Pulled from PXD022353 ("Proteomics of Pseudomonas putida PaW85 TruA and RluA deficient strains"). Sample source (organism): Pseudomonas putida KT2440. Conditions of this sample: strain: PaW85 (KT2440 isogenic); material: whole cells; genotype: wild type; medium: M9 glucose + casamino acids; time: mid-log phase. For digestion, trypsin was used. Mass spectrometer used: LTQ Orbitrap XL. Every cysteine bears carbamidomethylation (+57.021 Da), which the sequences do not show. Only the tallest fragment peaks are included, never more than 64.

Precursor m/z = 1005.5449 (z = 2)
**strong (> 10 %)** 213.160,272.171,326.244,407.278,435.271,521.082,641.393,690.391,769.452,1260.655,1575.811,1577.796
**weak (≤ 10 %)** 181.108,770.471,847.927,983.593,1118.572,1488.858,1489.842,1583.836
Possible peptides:
  ILAHPAFAAAELDTGFIPR: 0.65
  IIAHPAFAAAELDTGFIPR: 0.20
Assigned peaks for the leading candidate: y2 at 272.171, a4 at 407.278, b4 at 435.271, y6 at 690.391, y16-H2O 2+ at 847.927, y10 at 1118.572, y12 at 1260.655, y15 at 1575.811